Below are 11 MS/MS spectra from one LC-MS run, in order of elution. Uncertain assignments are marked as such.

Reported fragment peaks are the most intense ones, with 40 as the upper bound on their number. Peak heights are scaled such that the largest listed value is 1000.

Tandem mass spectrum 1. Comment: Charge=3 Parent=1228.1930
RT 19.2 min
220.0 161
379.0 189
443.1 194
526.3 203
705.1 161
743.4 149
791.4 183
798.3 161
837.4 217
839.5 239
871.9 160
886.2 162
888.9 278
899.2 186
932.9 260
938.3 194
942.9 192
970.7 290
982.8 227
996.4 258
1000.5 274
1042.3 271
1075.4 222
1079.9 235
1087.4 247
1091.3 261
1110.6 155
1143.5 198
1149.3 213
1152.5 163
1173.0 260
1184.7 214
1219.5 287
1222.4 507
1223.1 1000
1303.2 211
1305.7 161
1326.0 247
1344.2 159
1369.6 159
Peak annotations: no assignments
Call: unidentified

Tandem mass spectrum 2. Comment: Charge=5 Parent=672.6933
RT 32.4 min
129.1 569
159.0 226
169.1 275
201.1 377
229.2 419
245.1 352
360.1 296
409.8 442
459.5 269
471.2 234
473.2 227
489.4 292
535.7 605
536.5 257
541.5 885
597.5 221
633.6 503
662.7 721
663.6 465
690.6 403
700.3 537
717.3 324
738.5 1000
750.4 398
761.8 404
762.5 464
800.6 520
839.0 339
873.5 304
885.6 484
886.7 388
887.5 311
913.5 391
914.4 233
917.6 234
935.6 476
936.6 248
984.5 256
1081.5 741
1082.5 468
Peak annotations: no assignments
Call: no confident match

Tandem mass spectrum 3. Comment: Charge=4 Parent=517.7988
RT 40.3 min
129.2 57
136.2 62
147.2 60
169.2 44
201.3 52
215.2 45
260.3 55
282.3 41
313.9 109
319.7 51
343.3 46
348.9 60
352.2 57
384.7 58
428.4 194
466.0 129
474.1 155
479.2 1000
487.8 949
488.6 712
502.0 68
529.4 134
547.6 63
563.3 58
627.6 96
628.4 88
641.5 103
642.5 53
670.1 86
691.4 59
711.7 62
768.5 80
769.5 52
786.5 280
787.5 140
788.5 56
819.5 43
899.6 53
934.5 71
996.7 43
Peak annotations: {"147.2": "y1", "260.3": "y2", "428.4": "y4", "487.8": "b9^2", "529.4": "y5", "628.4": "y6", "641.5": "y13^2 or b12^2", "670.1": "b13^2", "786.5": "y8 or b7", "899.6": "y9", "996.7": "y10"}
Call: RRSPAAFTSPPIGTVTPALK isolated at M+1
Conf.: 90%
Theoretical neutral mass: 2066.1637 Da; Bonds covered: 9 of 19

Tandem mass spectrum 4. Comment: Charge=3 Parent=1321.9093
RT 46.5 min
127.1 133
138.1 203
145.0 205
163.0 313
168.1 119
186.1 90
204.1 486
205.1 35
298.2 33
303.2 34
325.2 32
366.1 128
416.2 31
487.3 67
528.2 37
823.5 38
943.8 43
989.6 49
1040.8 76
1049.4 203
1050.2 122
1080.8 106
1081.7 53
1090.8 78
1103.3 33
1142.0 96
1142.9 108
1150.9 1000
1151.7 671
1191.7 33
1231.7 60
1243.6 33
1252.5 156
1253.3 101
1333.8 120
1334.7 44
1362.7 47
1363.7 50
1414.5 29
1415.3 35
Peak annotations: no assignments
Call: no reliable match

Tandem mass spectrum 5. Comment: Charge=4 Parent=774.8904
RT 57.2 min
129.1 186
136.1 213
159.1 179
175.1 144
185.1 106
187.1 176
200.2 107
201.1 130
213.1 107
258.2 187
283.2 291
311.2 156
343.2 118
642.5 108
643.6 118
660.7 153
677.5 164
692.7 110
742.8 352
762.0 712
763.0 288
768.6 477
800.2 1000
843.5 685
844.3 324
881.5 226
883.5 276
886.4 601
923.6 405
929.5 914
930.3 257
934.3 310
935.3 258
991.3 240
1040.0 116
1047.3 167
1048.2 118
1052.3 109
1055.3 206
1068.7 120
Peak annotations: no assignments
Call: not identified

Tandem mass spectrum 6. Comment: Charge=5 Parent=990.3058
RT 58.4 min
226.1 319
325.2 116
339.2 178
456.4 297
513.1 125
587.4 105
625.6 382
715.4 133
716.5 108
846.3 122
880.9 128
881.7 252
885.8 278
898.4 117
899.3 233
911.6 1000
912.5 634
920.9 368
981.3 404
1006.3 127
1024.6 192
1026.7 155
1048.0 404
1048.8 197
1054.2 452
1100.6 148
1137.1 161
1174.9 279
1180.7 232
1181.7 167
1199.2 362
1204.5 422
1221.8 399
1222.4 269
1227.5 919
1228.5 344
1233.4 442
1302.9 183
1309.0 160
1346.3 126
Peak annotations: no assignments
Call: no peptide assigned

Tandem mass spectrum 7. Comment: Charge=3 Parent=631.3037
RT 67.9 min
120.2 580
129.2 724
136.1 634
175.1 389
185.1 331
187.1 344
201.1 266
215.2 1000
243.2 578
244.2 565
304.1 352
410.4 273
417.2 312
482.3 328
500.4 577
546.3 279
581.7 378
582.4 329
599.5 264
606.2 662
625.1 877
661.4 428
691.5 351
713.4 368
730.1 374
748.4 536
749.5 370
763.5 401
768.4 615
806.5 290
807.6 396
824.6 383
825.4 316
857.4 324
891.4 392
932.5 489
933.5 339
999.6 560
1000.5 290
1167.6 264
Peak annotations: no assignments
Call: unidentified

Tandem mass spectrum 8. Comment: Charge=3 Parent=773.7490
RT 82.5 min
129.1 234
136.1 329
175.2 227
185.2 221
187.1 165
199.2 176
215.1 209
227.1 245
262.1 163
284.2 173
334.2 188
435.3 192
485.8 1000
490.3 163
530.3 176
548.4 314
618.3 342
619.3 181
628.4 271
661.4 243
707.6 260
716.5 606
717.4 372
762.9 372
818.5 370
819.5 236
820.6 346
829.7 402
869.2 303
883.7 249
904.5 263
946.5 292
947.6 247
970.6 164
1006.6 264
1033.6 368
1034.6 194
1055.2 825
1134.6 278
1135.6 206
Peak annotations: {"175.2": "y1", "187.1": "a2", "215.1": "b2", "262.1": "y2", "284.2": "b3-H2O", "490.3": "y4", "530.3": "b5-H2O", "548.4": "b5", "618.3": "y5", "619.3": "y5 iso1", "661.4": "b6", "707.6": "y13-H2O^2", "716.5": "y13^2", "717.4": "y6", "818.5": "y7", "819.5": "y7 iso1", "820.6": "y15-H2O^2", "829.7": "y15^2", "946.5": "y8", "970.6": "b18-H2O^2", "1033.6": "y9", "1034.6": "y9 iso1", "1134.6": "y10", "1135.6": "y10 iso1"}
Call: ITSFVIPEPSLTSQTVQEVSR isolated at M+1
Conf.: 90%
Theoretical neutral mass: 2317.2165 Da; Bonds covered: 13 of 20

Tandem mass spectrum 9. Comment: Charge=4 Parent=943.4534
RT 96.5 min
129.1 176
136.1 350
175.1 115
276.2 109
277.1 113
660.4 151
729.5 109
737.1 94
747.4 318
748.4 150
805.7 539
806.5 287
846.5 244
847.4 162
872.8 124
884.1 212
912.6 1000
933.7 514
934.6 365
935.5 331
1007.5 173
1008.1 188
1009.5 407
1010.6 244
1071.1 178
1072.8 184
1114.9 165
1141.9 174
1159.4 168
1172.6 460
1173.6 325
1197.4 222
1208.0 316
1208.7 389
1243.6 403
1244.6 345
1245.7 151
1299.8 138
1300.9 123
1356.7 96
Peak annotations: no assignments
Call: no reliable match

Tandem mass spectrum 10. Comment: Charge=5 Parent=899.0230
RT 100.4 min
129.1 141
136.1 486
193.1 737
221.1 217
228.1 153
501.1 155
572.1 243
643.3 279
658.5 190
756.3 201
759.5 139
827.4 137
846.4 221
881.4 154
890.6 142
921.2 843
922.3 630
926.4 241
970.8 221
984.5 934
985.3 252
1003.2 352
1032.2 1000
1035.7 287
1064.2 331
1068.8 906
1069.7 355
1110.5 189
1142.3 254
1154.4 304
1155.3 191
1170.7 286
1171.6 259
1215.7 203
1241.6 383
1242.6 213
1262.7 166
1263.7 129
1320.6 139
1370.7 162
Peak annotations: no assignments
Call: none found

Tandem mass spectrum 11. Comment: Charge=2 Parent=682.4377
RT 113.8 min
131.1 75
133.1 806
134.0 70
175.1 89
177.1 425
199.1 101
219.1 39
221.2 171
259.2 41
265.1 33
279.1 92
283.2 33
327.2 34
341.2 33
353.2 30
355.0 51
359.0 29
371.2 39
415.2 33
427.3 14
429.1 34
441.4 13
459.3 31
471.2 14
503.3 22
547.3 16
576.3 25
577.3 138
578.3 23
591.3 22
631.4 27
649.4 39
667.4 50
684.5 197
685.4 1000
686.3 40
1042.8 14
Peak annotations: no assignments
Call: unassigned

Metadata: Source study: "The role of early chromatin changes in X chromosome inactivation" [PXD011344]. Source organism: Mus musculus. The sample: strain: TX1072 female embryonic stem cell line or derived clone; material: embryonic stem cell nuclear extract; extract: anti-FLAG immunoprecipitation, on-bead digest. Digest: trypsin. Fragmentation was carried out by HCD, with Orbitrap Fusion as the instrument. Fragment masses are of low resolution, good to about 0.5 m/z.